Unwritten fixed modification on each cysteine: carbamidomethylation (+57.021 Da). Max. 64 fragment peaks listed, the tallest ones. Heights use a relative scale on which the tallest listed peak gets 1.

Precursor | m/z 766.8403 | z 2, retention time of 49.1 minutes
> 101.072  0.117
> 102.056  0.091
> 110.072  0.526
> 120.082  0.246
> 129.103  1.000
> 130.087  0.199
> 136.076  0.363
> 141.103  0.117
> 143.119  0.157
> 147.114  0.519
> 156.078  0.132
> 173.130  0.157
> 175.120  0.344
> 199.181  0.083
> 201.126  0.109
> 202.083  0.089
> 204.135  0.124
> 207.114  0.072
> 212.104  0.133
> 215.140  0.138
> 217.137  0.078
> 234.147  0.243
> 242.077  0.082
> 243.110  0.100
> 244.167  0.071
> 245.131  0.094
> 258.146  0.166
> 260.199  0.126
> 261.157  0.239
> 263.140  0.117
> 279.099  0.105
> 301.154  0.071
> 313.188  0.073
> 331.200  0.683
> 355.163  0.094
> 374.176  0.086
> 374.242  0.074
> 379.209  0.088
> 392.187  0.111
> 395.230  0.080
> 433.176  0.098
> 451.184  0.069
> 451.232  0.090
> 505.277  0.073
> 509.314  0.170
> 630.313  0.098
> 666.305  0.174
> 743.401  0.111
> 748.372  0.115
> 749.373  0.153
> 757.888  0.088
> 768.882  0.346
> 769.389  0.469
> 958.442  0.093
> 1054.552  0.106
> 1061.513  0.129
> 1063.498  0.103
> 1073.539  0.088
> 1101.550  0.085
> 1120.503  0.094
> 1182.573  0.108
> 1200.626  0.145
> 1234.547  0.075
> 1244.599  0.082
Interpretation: SNPNGSEDEDDILK [0.90]
Mods: none
Elemental formula: C61H97N17O29
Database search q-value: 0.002
Taxon: Candida albicans
Precursor neutral mass: 1531.666 Da
Peaks accounted for: E immonium = 102.056, y1-18 = 129.103, y1-17 = 130.087, y1 = 147.114, b2 = 202.083, y2 = 260.199, y12^2+ = 666.305, y8-18 = 958.442, y10 = 1120.503, y11 = 1234.547

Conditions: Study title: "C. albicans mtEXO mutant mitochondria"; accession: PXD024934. The sample derives from Candida albicans. Recorded for this sample: material: isolated mitochondria; extract: FASP trypsin digest. The enzyme used for digestion was trypsin. The spectra come from LTQ Orbitrap Elite, and fragmentation was by HCD.